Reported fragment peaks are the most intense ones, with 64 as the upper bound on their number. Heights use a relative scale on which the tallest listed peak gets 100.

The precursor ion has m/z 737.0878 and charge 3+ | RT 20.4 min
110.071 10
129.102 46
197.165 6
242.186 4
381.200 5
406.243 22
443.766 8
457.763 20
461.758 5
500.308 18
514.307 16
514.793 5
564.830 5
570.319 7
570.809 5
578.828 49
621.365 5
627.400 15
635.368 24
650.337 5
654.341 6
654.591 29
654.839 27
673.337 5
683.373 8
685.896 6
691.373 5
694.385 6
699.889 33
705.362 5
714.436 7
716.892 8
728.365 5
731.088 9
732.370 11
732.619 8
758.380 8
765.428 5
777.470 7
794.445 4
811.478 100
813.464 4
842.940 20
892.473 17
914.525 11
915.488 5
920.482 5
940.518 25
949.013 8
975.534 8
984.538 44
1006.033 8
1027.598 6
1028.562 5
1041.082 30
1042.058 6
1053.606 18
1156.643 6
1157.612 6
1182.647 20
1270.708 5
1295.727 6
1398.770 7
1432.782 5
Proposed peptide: KLALVHDHIEIEPSPIRNK
Est. probability: 0.99
Mods: none
Molecular formula: C99H165N29O28
Calculated monoisotopic mass: 2208.2379 Da
Precursor error: +1.7 ppm
Backbone bonds with an ion: 13 of 18
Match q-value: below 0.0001
Source protein: DNA-directed RNA polymerase subunit beta (rpoB, B2UQY2)
Order taken from the database: H6-D7, P15-K19
Ions assigned:
627.40 → y5
714.44 → y6
811.48 → y7
406.24 → y7++
940.52 → y8
1053.61 → y9
1182.65 → y10
1295.73 → y11
1432.78 → y12
716.89 → y12++
842.94 → y14++
892.47 → y15++
949.01 → y16++
984.54 → y17++
1041.08 → y18++
694.39 → y18+++
242.19 → b2
777.47 → b7
914.53 → b8
457.76 → b8++
1027.60 → b9
514.31 → b9++
1156.64 → b10
578.83 → b10++
635.37 → b11++
1398.77 → b12
699.89 → b12++
129.10 → y1-H2O
794.45 → y7-NH3
461.76 → y8-H2O++
975.53 → y17-H2O++
570.32 → b10-NH3++
691.37 → b12-NH3++
731.09 → precursor-H2O+++
110.07 → imm(H)

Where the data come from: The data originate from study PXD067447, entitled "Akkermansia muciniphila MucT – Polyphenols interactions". Biological source: Akkermansia muciniphila ATCC BAA-835. The sample: strain: MucT (ATCC BAA-835); material: cells; medium: basal medium; treatment: vehicle control; time: 21 h. Cleaved with trypsin. The mass spectrometer used was Orbitrap Exploris 480, with HCD as the fragmentation method.